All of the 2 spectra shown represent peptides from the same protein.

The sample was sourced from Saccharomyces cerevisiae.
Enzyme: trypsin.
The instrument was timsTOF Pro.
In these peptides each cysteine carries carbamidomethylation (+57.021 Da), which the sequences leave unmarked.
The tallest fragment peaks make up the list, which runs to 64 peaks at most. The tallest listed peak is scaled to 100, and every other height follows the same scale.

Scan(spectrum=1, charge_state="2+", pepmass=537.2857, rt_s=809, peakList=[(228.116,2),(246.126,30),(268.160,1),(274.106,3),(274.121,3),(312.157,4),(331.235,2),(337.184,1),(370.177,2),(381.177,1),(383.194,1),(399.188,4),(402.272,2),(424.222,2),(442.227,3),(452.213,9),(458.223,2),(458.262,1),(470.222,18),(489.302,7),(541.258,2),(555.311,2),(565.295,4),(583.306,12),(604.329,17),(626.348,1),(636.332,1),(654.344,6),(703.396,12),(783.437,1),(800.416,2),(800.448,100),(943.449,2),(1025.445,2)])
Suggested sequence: CLPVDSAIAK
Match confidence: 99%
Ion assignments: 331.235 is y3 +IAK; 402.272 is y4 +A; 489.302 is y5 +S; 604.329 is y6 +D; 703.396 is y7 +V; 800.448 is y8 +P; 274.121 is b2 +CL; 246.126 is a2; 312.157 is internal PVD; 399.188 is internal PVDS; 470.222 is internal PVDSA; 583.306 is internal PVDSAI

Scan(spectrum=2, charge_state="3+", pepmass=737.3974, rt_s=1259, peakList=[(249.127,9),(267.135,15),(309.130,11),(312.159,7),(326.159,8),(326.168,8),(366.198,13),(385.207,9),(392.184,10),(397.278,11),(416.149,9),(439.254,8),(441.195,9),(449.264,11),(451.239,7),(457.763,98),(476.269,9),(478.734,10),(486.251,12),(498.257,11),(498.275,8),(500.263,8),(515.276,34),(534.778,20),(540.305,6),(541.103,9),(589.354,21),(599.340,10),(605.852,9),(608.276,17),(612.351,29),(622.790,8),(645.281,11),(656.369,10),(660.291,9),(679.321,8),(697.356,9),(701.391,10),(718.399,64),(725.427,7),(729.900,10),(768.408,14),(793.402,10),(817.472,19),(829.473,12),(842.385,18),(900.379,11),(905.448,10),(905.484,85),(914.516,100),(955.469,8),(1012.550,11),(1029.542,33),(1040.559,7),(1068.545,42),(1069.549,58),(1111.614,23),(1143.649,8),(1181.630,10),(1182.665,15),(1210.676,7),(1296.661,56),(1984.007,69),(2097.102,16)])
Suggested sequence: ILAVGHNEAYLDPVELTLDK
Match confidence: 99%
Ion assignments: 476.269 is y4; 589.354 is y5 +L; 718.399 is y6 +E; 817.472 is y7 +V; 914.516 is y8 +P; 457.763 is y8++; 1029.542 is y9 +D; 515.276 is y9++; 1984.007 is y18; 2097.102 is y19 +L; 397.278 is b4; 905.484 is b9; 1068.545 is b10 +Y; 534.778 is b10++; 1181.630 is b11 +L; 1296.661 is b12 +D; 697.356 is b13++ +P; 309.130 is internal GHN; 326.168 is internal LDP; 392.184 is internal YLD; 439.254 is internal PVEL; 441.195 is internal DPVE; 540.305 is internal PVELT

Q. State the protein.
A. Altered inheritance of mitochondria protein 6 (AIM6, Q07716).

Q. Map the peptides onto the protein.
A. CLPVDSAIAK (98-107), ILAVGHNEAYLDPVELTLDK (151-170).

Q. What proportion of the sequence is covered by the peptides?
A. 8% (30 of 390 residues).